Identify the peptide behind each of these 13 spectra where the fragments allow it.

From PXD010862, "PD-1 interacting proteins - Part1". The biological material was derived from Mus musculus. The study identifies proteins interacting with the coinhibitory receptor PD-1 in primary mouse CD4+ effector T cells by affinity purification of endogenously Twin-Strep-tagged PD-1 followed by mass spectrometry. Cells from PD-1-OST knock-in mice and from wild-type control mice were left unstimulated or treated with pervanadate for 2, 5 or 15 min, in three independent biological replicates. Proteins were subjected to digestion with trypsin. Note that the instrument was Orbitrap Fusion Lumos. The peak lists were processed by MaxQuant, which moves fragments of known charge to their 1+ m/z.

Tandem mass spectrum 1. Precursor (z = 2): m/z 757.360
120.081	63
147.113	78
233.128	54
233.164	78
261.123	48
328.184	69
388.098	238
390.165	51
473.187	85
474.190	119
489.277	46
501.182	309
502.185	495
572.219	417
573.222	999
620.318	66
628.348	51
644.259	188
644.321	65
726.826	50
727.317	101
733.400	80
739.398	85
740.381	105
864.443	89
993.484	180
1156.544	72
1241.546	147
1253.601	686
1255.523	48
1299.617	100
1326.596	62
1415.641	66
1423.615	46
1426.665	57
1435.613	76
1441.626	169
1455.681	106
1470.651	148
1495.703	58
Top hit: no confident match

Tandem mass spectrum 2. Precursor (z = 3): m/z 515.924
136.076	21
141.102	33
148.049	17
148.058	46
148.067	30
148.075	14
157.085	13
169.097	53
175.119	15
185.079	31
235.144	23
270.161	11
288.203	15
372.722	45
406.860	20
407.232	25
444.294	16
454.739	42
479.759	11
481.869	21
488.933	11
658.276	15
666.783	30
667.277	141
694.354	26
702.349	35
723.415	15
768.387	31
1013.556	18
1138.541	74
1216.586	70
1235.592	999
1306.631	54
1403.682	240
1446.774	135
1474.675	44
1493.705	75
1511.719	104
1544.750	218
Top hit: AAPAPPGC(cam)HQN(deam)GVIR
Confidence: very likely, 90%
Not ruled out: AAPAPPGC(cam)HQ(deam)NGVIR [long shot, 10%]
Monoisotopic mass: 1544.7518 Da
Order not fixed by the main ion series: P6-N11, G12-V13
Assigned peaks for the leading candidate:
m/z 141.102: int. AP-CO
m/z 169.097: int. AP
m/z 175.119: y1
m/z 288.203: y2
m/z 444.294: y4
m/z 702.349: y13++
m/z 1138.541: y10
m/z 1235.592: y11
m/z 1306.631: y12
m/z 1403.682: y13

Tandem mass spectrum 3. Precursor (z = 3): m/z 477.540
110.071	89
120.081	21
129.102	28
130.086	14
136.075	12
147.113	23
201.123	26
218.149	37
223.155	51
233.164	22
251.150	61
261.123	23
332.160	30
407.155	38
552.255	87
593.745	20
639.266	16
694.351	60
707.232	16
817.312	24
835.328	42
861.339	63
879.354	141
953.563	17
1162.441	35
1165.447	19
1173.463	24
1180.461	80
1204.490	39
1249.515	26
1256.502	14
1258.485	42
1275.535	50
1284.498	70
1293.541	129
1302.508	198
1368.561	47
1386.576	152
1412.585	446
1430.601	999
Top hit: HLWDYTFGPEK and a calcium ion in place of two protons (+37.947 Da), position not fixed by the fragments
Confidence: toss-up, 40%
Not ruled out: -
Assigned peaks:
m/z 110.071: immonium H
m/z 120.081: immonium F
m/z 129.102: y1-H2O
m/z 130.086: y1-NH3
m/z 136.075: immonium Y
m/z 147.113: y1
m/z 223.155: a2
m/z 251.150: b2
m/z 552.255: b4
m/z 861.339: y7-H2O
m/z 879.354: y7
m/z 1162.441: y9-H2O
m/z 1180.461: y9
m/z 1256.502: a10
m/z 1275.535: y10-H2O
m/z 1284.498: b10
m/z 1293.541: y10
m/z 1430.601: prec

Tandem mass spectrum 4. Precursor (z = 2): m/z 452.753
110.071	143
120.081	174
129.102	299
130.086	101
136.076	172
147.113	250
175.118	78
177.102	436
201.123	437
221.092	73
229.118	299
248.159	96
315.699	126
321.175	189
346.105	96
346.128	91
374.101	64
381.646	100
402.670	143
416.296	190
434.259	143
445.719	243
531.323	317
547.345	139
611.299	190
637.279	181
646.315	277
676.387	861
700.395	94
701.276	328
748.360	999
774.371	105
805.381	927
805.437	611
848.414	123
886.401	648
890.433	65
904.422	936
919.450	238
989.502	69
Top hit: VEEILSSK
Confidence: near certain, 99%
Not ruled out: -
Monoisotopic mass: 903.4913 Da
Order not fixed by the main ion series: none
Assigned peaks:
m/z 129.102: y1-H2O
m/z 130.086: y1-NH3
m/z 147.113: y1
m/z 201.123: a2
m/z 229.118: b2
m/z 321.175: y3
m/z 434.259: y4
m/z 547.345: y5
m/z 676.387: y6
m/z 805.437: y7

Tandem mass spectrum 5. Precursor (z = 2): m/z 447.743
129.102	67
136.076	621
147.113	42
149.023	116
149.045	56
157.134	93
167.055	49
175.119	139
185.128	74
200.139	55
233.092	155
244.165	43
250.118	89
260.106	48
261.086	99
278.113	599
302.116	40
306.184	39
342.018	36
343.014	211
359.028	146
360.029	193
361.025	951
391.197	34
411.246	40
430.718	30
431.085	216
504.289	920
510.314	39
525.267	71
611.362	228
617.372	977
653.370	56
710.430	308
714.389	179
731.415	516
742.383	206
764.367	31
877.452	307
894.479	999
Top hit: YNLGGSKR
Confidence: very likely, 95%
Not ruled out: -
Monoisotopic mass: 893.4719 Da
Order not fixed by the main ion series: G4-K7
Assigned peaks:
m/z 136.076: immonium Y
m/z 175.119: y1
m/z 250.118: a2
m/z 260.106: b2-H2O
m/z 261.086: b2-NH3
m/z 278.113: b2
m/z 391.197: b3
m/z 504.289: y5
m/z 617.372: y6
m/z 714.389: y7-NH3
m/z 731.415: y7
m/z 894.479: prec

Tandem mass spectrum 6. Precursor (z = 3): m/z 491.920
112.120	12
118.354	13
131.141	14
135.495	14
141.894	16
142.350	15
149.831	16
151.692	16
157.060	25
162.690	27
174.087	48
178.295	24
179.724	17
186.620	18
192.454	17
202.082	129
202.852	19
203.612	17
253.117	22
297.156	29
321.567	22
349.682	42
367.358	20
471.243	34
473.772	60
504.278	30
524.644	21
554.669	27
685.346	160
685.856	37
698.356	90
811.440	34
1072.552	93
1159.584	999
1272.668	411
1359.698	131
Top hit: NSISNFLH(cam)SLER
Confidence: likely, 75%
Not ruled out: -
Assigned peaks:
m/z 174.087: a2
m/z 202.082: b2
m/z 297.156: b3-H2O
m/z 349.682: y5++
m/z 471.243: y7-NH3++
m/z 504.278: y4
m/z 698.356: y5
m/z 811.440: y6
m/z 1072.552: y8
m/z 1159.584: y9
m/z 1272.668: y10
m/z 1359.698: y11

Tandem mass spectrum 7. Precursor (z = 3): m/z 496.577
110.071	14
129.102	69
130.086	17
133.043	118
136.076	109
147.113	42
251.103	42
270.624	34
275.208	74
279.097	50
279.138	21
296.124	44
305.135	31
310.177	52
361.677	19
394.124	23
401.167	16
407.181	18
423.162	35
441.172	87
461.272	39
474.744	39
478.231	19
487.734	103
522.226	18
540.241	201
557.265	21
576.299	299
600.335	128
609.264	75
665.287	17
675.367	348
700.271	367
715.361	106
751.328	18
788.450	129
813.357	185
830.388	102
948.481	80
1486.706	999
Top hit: HDSTVC(cam)LVDADKK
Confidence: near certain, 99%
Not ruled out: -
Monoisotopic mass: 1486.7086 Da
Order not fixed by the main ion series: H1-T4, A10-D11
Assigned peaks:
m/z 110.071: immonium H
m/z 129.102: y1-H2O
m/z 130.086: y1-NH3
m/z 133.043: immonium C(cam)
m/z 147.113: y1
m/z 270.624: b5++
m/z 275.208: y2
m/z 401.167: int. VDAD
m/z 407.181: b7++
m/z 423.162: b4-H2O
m/z 441.172: b4
m/z 461.272: y4
m/z 474.744: y8++
m/z 522.226: b5-H2O
m/z 540.241: b5
m/z 576.299: y5
m/z 675.367: y6
m/z 700.271: b6
m/z 788.450: y7
m/z 813.357: b7
m/z 948.481: y8

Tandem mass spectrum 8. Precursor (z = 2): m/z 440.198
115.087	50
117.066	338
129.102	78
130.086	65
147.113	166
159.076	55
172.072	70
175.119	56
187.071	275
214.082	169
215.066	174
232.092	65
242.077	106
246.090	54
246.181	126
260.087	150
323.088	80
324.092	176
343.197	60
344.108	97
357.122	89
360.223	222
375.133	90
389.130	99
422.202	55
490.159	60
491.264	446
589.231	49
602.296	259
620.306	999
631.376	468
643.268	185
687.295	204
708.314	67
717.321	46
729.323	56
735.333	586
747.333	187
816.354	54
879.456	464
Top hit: (cam)-SDEMNVK
Confidence: likely, 80%
Not ruled out: -
Assigned peaks:
m/z 117.066: a1
m/z 129.102: y1-H2O
m/z 130.086: y1-NH3
m/z 147.113: y1
m/z 232.092: a2
m/z 242.077: b2-H2O
m/z 246.090: int. MN
m/z 246.181: y2
m/z 260.087: b2
m/z 343.197: y3-NH3
m/z 357.122: int. EMN-H2O
m/z 360.223: y3
m/z 375.133: int. EMN
m/z 389.130: b3
m/z 490.159: int. DEMN
m/z 491.264: y4
m/z 602.296: y5-H2O
m/z 620.306: y5
m/z 717.321: y6-H2O
m/z 735.333: y6

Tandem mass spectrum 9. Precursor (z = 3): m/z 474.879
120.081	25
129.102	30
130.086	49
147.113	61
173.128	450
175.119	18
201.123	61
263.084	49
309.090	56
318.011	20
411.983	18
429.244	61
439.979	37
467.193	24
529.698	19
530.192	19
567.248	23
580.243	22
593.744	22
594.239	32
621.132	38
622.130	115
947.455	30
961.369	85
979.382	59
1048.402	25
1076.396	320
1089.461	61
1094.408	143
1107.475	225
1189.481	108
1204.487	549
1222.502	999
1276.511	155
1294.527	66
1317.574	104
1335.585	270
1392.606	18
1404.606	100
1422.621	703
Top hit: none found

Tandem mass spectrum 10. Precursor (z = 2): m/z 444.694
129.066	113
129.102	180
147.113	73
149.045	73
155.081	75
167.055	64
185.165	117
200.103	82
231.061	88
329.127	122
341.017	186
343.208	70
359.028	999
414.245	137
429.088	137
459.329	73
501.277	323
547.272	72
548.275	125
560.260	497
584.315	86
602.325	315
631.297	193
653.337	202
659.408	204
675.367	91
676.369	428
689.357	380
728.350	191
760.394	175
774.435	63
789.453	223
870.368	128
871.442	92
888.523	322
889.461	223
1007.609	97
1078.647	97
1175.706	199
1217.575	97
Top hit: no confident match

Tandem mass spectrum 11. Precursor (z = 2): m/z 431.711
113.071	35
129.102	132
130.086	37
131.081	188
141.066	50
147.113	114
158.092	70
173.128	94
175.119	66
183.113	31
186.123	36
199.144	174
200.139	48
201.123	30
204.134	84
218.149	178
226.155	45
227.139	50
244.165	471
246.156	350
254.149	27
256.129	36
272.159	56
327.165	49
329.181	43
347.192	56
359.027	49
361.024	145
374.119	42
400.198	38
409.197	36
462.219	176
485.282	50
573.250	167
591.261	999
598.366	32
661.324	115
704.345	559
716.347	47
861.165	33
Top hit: (cam)-TLEDEAK
Confidence: very likely, 90%
Not ruled out: -
Monoisotopic mass: 861.4080 Da
Order not fixed by the main ion series: none
Assigned peaks:
m/z 129.102: y1-H2O
m/z 130.086: y1-NH3
m/z 131.081: a1
m/z 147.113: y1
m/z 200.139: y2-H2O
m/z 201.123: y2-NH3
m/z 218.149: y2
m/z 244.165: a2
m/z 254.149: b2-H2O
m/z 272.159: b2
m/z 329.181: y3-H2O
m/z 347.192: y3
m/z 374.119: int. EDE
m/z 462.219: y4
m/z 573.250: y5-H2O
m/z 591.261: y5
m/z 704.345: y6

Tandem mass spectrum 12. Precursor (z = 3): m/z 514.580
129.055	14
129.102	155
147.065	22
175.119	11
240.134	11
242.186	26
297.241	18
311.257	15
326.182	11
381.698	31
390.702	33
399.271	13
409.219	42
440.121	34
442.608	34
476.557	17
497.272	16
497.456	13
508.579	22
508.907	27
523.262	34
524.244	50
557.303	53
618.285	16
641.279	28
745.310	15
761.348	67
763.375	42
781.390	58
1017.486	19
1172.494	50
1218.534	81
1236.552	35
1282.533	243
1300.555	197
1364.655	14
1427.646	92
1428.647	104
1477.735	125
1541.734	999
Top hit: LKQM(ox)EDEKN(deam)SFR
Confidence: likely, 80%
Not ruled out: -
Assigned peaks:
m/z 175.119: y1
m/z 242.186: b2
m/z 409.219: y3
m/z 508.579: prec-H2O+++
m/z 508.907: prec-NH3+++
m/z 524.244: y4
m/z 761.348: b6
m/z 763.375: y6-H2O
m/z 781.390: y6
m/z 1172.494: y9
m/z 1236.552: y10-CH4SO
m/z 1282.533: y10-H2O
m/z 1300.555: y10
m/z 1428.647: y11
m/z 1541.734: prec

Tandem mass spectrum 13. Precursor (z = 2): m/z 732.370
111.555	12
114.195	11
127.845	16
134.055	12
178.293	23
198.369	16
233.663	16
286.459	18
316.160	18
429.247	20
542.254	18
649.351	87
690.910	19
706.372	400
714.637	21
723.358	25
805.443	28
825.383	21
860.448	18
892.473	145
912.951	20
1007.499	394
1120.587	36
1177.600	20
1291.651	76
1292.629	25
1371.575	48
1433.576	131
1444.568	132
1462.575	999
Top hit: ATGGGLS(fo)SVGGGSSTIK
Confidence: very likely, 90%
Not ruled out: -
Monoisotopic mass: 1462.7264 Da
Order not fixed by the main ion series: A1-T2, G11-K17
Assigned peaks:
m/z 649.351: y7
m/z 706.372: y8
m/z 723.358: prec-H2O++
m/z 805.443: y9
m/z 892.473: y10
m/z 1007.499: y11
m/z 1120.587: y12
m/z 1177.600: y13
m/z 1291.651: y15